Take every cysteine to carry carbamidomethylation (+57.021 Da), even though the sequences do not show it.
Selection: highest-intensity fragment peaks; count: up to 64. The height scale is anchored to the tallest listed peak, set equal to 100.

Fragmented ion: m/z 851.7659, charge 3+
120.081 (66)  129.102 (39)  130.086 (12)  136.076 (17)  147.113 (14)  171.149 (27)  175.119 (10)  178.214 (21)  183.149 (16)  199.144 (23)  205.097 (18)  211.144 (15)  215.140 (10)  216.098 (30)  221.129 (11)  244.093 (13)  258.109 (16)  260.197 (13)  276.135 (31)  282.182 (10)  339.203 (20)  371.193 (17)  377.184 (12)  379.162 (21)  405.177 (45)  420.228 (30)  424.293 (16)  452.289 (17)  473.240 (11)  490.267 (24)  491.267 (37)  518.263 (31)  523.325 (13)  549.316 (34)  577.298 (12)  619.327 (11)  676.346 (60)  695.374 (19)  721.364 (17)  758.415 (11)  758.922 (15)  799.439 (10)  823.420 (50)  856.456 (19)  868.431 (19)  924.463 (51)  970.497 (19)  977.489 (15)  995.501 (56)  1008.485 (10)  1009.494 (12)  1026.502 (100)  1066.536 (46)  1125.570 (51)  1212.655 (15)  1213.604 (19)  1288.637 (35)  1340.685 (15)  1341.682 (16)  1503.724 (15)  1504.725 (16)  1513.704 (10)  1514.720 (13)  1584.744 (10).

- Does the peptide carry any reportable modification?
  None.

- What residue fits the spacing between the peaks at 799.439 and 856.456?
  The gap equals 57.017 and corresponds to glycine (G), which has a residue mass of 57.021.

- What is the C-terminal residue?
  K, that is, lysine.

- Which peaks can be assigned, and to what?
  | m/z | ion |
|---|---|
| 120.08 | imm(F) |
| 129.10 | y1-H2O |
| 130.09 | y1-NH3 |
| 147.11 | y1 |
| 183.15 | IP-CO internal |
| 205.10 | b2 |
| 211.14 | IP internal |
| 216.10 | DQ-CO internal |
| 244.09 | DQ internal |
| 258.11 | GAE internal |
| 260.20 | y2 |
| 276.14 | b3 |
| 282.18 | PIA internal |
| 339.20 | PIAG internal |
| 371.19 | GAEI internal |
| 377.18 | a4 |
| 405.18 | b4 |
| 420.23 | y3 |
| 452.29 | PIAGI internal |
| 490.27 | a5 |
| 491.27 | y4 |
| 518.26 | b5 |
| 523.33 | PIAGIA internal |
| 619.33 | y5 |
| 676.35 | y6 |
| 799.44 | b8 |
| 823.42 | y7 |
| 856.46 | b9 |
| 924.46 | y8 |
| 977.49 | y9-H2O |
| 995.50 | y9 |
| 1066.54 | y10 |
| 1213.60 | y11 |
| 1340.69 | b14 |
| 1341.68 | b14 13C |
| 1513.70 | y14 |
| 1514.72 | y14 13C |
| 1584.74 | y15 |

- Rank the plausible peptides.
  FGAEIPIAGIAGDQFAATFGQACLK - firm, 99%

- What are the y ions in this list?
  y1, y2, y3, y4, y5, y6, y7, y8, y9, y10, y11, y14 and y15.

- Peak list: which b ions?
  b2, b3, b4, b5, b8, b9 and b14.

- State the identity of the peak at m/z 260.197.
  The peak at m/z 260.197 comes from y2, that is, the last 2 residues (LK), charge 1+.

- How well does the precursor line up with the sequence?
  Taking 851.7651 as the calculated m/z, the error equals +1.0 ppm.